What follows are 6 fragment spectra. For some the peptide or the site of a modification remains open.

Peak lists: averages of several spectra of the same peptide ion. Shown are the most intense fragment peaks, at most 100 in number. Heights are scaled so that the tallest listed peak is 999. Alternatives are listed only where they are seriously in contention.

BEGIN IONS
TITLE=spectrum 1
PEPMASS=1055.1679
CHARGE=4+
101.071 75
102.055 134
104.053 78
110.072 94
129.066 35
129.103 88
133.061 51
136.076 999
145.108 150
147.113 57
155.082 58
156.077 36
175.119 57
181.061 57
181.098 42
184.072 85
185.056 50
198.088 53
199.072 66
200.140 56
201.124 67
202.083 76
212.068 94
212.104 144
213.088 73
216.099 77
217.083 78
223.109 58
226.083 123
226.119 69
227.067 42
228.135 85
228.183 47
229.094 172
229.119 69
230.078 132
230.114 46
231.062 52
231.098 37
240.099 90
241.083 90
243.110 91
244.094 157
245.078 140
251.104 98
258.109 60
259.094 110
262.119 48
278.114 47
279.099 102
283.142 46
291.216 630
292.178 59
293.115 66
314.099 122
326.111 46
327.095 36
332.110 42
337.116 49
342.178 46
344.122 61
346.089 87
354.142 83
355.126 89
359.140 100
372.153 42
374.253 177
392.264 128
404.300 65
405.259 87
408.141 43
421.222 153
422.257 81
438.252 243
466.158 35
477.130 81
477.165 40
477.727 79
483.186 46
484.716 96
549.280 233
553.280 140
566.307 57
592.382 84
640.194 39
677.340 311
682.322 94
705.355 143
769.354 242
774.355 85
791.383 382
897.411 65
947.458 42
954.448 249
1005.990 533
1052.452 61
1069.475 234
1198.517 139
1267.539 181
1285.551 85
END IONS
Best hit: [iTRAQ4plex]-FEQQNYDESYMDDDYEQNEEFNDNNQSEDM[Oxidation]K[iTRAQ4plex], 0.99
PTMs: an iTRAQ 4-plex tag on the N-terminus, oxidation on M30 and an iTRAQ 4-plex tag on K31
Assignments:
- imm Y, 136.08
- y1, 291.22
- b5, 791.38
- b4, 677.34
- b6, 954.45
- y2, 438.25
- y5, 769.35
- b7, 1069.48
- b3, 549.28
- b9-H2O, 1267.54
- y2-CH4SO, 374.25
- NN internal, 229.09
- NE internal, 244.09
- b2, 421.22
- cleaved tag, 145.11
- y5-CH4SO, 705.36
- y3, 553.28
- DE internal, 245.08
- b8, 1198.52
- imm E, 102.06
- ND internal, 230.08
- NE-H2O internal, 226.08
- DES-H2O internal, 314.10
- EE internal, 259.09
- YD internal, 279.10
- SY internal, 251.10
- y4, 682.32
- QN internal, 243.11
- EE-H2O internal, 241.08
- EQ-H2O internal, 240.10
- DDD internal, 346.09
- b9, 1285.55
- b5-NH3, 774.36
- EQN-H2O internal, 354.14
- MDDD internal, 477.13
- imm M, 104.05
- ES internal, 217.08
- QS internal, 216.10
- ND-CO internal, 202.08
- imm Q, 101.07
- ES-H2O internal, 199.07
- YE internal, 293.12
- y6, 897.41
- NDN internal, 344.12
- b7-NH3, 1052.45
- EQ internal, 258.11
- b1, 292.18
- SY-CO internal, 223.11
- QS-H2O internal, 198.09
- DD internal, 231.06
- FN internal, 262.12
- NY internal, 278.11
- EQ-CO internal, 230.11
- YDE internal, 408.14
- EQN internal, 372.15
- DE-H2O internal, 227.07
- y7-CH4SO, 947.46
- DES internal, 332.11
- EE-CO internal, 231.10

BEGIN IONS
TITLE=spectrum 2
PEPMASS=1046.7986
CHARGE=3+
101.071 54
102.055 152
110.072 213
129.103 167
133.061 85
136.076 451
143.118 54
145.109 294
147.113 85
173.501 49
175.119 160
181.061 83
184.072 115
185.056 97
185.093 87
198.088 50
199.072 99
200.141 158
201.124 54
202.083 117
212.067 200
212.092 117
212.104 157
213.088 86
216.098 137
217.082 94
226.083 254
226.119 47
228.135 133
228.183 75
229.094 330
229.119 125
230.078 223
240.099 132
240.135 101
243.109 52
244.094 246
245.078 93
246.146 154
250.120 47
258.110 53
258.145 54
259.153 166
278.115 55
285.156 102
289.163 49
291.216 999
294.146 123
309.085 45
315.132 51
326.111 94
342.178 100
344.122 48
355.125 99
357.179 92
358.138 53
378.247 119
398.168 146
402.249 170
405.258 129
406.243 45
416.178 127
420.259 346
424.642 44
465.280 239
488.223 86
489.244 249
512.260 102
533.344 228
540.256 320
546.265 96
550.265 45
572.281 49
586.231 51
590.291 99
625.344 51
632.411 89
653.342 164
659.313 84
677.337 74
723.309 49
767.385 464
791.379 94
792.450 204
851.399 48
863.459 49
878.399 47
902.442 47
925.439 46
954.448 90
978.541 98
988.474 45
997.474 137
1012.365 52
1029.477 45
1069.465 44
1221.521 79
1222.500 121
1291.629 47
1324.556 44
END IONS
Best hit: [iTRAQ4plex]-EEHINPNGNLDDQEDS[Phospho]ESVC[Carbamidomethyl]VIEK[iTRAQ4plex], 0.80; or [iTRAQ4plex]-EEHINPNGNLDDQEDSES[Phospho]VC[Carbamidomethyl]VIEK[iTRAQ4plex], 0.10
Assignments for the first candidate:
- y1, 291.22
- b5, 767.39
- y2, 420.26
- b3, 540.26
- cleaved tag, 145.11
- y3, 533.34
- imm H, 110.07
- y5, 792.45
- y2-H2O, 402.25
- b4, 653.34
- imm E, 102.06
- GNL internal, 285.16
- a3, 512.26
- y7, 978.54
- y4, 632.41
- imm Q, 101.07
- a4, 625.34
- y10-H3PO4, 1291.63

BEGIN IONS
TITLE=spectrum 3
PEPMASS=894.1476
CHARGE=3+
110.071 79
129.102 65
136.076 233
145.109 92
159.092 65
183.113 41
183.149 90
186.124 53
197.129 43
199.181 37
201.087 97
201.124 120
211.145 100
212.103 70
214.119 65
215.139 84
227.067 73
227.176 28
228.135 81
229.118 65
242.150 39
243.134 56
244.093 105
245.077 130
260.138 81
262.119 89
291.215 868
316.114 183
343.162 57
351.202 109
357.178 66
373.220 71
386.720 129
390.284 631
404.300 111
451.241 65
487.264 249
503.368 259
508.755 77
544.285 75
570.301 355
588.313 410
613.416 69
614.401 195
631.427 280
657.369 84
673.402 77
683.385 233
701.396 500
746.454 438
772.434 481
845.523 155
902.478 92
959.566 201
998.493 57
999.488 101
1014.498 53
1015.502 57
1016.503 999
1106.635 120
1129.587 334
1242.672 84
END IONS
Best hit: [iTRAQ4plex]-DLNTLAEDLLSSGTFNVDQIVK[iTRAQ4plex], 0.99
PTMs: an iTRAQ 4-plex tag on the N-terminus and an iTRAQ 4-plex tag on K22
Assignments:
- b8, 1016.50
- y1, 291.22
- y2, 390.28
- b5, 701.40
- b6, 772.43
- y5, 746.45
- b4, 588.31
- b4-H2O, 570.30
- b9, 1129.59
- y4, 631.43
- y3, 503.37
- b3, 487.26
- b5-H2O, 683.39
- y7, 959.57
- y4-NH3, 614.40
- AED internal, 316.11
- y6, 845.52
- ED internal, 245.08
- LS internal, 201.12
- y8, 1106.64
- DQ internal, 244.09
- AE internal, 201.09
- cleaved tag, 145.11
- FN internal, 262.12
- b10, 1242.67
- TL internal, 215.14
- b1, 260.14
- LN internal, 228.14
- a5, 673.40
- ED-H2O internal, 227.07
- b2, 373.22
- y4-H2O, 613.42
- DQI internal, 357.18
- DL internal, 229.12
- NV internal, 214.12
- VDQ internal, 343.16
- b8-H2O, 998.49
- NV-CO internal, 186.12
- TL-H2O internal, 197.13
- LS-H2O internal, 183.11
- QI internal, 242.15
- LL-CO internal, 199.18
- LL internal, 227.18

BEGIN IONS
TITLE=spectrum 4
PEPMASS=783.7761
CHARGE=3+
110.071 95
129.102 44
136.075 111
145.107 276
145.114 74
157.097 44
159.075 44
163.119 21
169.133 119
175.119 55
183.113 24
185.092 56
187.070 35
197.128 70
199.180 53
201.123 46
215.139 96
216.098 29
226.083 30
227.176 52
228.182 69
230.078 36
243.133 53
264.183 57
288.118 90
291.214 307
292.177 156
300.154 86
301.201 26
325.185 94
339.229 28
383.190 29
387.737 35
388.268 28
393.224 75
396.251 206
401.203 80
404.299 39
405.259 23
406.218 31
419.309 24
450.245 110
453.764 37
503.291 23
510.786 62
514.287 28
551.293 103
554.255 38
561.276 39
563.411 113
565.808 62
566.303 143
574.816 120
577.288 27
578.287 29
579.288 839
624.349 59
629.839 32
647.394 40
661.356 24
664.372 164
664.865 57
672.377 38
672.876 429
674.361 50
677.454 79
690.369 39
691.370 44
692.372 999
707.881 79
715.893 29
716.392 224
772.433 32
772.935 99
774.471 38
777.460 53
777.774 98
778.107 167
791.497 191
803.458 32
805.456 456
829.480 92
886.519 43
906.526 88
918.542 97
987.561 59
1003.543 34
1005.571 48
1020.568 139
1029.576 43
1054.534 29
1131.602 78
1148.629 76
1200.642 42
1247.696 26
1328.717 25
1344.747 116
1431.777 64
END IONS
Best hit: [iTRAQ4plex]-FTGELIISPVQNDNNK[iTRAQ4plex]K[iTRAQ4plex], 0.99
PTMs: an iTRAQ 4-plex tag on the N-terminus, an iTRAQ 4-plex tag on K16 and an iTRAQ 4-plex tag on K17
Assignments:
- b5, 692.37
- b4, 579.29
- b6, 805.46
- y9++, 672.88
- y1, 291.21
- cleaved tag, 145.11
- y10++, 716.39
- y4++, 396.25
- y4, 791.50
- parent-NH3+++, 778.11
- a5, 664.37
- b1, 292.18
- y7-NH3++, 566.30
- y6, 1020.57
- y7++, 574.82
- PV-CO internal, 169.13
- y9, 1344.75
- y2, 563.41
- b3, 450.25
- a4, 551.29
- y11++, 772.94
- parent-H2O+++, 777.77
- b7, 918.54
- EL-CO internal, 215.14
- PVQ internal, 325.19
- y12++, 829.48
- TGE internal, 288.12
- y5, 906.53
- GEL internal, 300.15
- TGEL internal, 401.20
- y10-NH3++, 707.88
- y3, 677.45
- y7-NH3, 1131.60
- y7, 1148.63
- b2, 393.22
- PV internal, 197.13
- y10, 1431.78
- y6++, 510.79
- y7-H2O++, 565.81
- b8-H2O, 987.56
- y8++, 624.35
- a1, 264.18
- SP internal, 185.09
- EL internal, 243.13
- a6, 777.46
- LI-CO internal, 199.18
- LI internal, 227.18
- b5-H2O, 674.36
- b8, 1005.57
- IS internal, 201.12
- SP-CO internal, 157.10
- TG internal, 159.08
- y16++, 1029.58
- b4-H2O, 561.28
- PVQND internal, 554.26
- y4-NH3, 774.47
- y5++, 453.76
- ND internal, 230.08
- y4-NH3++, 387.74
- GE internal, 187.07
- y6-NH3, 1003.54
- y3++, 339.23
- y8, 1247.70
- IS-H2O internal, 183.11

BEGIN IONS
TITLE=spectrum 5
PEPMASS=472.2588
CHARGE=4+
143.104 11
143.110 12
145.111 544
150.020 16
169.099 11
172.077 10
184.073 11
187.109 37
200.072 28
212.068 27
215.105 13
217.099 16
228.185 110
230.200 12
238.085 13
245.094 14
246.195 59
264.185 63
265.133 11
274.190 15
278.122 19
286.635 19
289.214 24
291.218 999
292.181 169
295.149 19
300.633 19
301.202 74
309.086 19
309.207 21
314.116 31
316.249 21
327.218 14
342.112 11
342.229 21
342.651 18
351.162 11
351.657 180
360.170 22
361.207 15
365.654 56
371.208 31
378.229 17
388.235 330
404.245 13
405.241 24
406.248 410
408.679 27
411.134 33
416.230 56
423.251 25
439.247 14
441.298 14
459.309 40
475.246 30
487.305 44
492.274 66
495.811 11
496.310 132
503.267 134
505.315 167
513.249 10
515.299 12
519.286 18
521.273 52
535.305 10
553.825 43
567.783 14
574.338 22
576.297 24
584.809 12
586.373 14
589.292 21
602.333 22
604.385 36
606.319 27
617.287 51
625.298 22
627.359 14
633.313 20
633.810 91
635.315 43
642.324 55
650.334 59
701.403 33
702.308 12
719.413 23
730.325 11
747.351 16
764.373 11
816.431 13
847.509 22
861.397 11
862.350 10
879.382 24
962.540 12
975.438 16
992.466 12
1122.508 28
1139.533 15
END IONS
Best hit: [iTRAQ4plex]-FNNNFNK[iTRAQ4plex]DVVDK[iTRAQ4plex], 0.99
PTMs: an iTRAQ 4-plex tag on the N-terminus, an iTRAQ 4-plex tag on K7 and an iTRAQ 4-plex tag on K12
Assignments:
- y1, 291.22
- cleaved tag, 145.11
- y2, 406.25
- y2-H2O, 388.24
- b1, 292.18
- y3, 505.32
- y6++, 496.31
- a3, 492.27
- a1, 264.19
- b4-NH3, 617.29
- y3-H2O, 487.31
- DV-CO internal, 187.11
- y4, 604.39
- y5-H2O, 701.40
- y5, 719.41
- b8-NH3++, 633.31
- a2, 378.23
- y1-NH3, 274.19
- y4-H2O, 586.37
- DV internal, 215.11

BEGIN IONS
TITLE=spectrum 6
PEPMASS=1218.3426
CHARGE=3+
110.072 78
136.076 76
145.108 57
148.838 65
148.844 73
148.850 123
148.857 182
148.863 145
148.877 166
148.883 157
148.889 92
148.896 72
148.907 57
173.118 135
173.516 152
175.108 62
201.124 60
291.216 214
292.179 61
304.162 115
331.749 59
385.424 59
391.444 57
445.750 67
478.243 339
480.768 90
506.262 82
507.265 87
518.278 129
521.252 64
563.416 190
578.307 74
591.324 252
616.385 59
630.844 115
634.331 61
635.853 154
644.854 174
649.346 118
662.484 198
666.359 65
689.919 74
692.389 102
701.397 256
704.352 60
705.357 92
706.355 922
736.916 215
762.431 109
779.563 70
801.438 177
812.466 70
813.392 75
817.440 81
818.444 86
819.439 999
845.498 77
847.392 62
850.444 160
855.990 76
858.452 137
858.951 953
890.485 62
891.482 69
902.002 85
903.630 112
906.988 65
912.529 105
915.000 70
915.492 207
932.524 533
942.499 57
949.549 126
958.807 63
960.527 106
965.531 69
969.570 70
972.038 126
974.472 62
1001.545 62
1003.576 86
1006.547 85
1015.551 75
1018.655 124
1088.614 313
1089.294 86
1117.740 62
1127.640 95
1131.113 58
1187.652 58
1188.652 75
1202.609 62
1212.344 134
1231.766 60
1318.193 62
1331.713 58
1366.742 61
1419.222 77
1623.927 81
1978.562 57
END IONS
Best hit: [iTRAQ4plex]-EDALK[iTRAQ4plex]DLNTLAEDLLSSGTFNVDQIVK[iTRAQ4plex]K[iTRAQ4plex], 0.99
PTMs: an iTRAQ 4-plex tag on the N-terminus, an iTRAQ 4-plex tag on K5, an iTRAQ 4-plex tag on K27 and an iTRAQ 4-plex tag on K28
Assignments:
- b13++, 858.95
- a6, 932.52
- b10++, 701.40
- b11++, 736.92
- y1, 291.22
- b14++, 915.49
- y3, 662.48
- y2, 563.42
- b12++, 801.44
- b9++, 644.85
- b13-NH3++, 850.44
- b9-H2O++, 635.85
- parent-H2O+++, 1212.34
- b15++, 972.04
- y6, 1018.66
- y5, 903.63
- b6, 960.53
- y14++, 912.53
- b10-H2O++, 692.39
- b6++, 480.77
- b16-H2O++, 1006.55
- y12, 1623.93
- b5, 845.50
- y13++, 855.99
- b16++, 1015.55
- b8 13C, 1188.65
- y9++, 689.92
- y12++, 812.47
- b14-NH3++, 906.99
- b22++, 1318.19
- y8, 1231.77
- y3++, 331.75
- y8++, 616.39
- b8, 1187.65
- cleaved tag, 145.11

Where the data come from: Species: Plasmodium falciparum. Precursor fragmentation: HCD.